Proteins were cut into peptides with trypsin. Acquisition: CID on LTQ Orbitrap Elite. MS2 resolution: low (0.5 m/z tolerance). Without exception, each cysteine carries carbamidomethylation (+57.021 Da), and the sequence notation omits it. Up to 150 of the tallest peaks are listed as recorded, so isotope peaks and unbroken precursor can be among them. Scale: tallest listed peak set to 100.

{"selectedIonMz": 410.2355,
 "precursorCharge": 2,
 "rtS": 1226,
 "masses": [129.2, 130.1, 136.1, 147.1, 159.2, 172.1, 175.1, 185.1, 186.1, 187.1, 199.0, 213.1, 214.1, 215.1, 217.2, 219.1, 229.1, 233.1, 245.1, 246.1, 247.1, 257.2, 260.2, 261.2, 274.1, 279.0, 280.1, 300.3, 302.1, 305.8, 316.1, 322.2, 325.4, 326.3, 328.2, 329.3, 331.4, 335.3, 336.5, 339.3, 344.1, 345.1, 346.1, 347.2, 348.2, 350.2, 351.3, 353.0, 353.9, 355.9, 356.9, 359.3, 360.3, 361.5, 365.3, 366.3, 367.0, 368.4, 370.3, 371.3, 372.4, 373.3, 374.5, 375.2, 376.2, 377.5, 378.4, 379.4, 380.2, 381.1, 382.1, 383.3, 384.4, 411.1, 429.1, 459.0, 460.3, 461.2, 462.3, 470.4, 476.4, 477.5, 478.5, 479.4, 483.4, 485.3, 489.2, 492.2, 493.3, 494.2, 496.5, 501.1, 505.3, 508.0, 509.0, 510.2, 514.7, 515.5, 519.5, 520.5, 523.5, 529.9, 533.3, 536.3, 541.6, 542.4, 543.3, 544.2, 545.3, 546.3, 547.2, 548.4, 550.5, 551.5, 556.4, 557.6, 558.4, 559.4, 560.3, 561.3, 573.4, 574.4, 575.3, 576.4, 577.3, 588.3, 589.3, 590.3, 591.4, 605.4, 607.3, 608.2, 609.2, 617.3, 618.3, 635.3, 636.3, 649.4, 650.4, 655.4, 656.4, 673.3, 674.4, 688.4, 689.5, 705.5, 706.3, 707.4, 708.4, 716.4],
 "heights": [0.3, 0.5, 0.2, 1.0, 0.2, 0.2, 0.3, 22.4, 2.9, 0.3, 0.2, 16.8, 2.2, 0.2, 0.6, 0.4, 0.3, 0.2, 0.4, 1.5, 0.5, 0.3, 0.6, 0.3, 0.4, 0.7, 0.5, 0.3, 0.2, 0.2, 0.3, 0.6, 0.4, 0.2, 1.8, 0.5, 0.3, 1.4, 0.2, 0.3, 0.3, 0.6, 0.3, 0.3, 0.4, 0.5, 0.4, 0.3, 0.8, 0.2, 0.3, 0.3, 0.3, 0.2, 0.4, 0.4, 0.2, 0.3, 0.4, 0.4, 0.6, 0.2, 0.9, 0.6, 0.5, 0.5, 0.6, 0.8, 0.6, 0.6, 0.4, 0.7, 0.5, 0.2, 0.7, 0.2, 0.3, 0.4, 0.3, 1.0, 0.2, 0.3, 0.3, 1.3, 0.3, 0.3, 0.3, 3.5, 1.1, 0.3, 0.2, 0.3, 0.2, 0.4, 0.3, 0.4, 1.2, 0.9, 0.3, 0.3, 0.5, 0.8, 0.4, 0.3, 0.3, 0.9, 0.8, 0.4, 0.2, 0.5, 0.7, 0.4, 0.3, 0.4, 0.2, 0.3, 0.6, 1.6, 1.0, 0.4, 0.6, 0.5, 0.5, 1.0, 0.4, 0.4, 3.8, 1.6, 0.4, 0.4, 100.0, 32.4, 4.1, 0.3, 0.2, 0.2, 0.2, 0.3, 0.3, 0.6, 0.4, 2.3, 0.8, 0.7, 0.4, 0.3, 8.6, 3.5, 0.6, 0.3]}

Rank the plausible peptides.
LVDTMIK
Confidence in the match: 99%
Other possibilities: n/a

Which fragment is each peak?
492.2 y4 | 607.3 y5 | 706.3 y6 | 213.1 b2 | 673.3 b6 | 589.3 y5-H2O | 185.1 a2 | 493.3 y4+i | 590.3 y5-H2O+i | 608.2 y5+i | 674.4 b6+i | 707.4 y6+i

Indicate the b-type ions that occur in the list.
b2 and b6.

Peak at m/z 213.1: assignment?
m/z 213.1: b2, the first 2 residues (LV), charge 1+.

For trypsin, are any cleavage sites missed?
None present.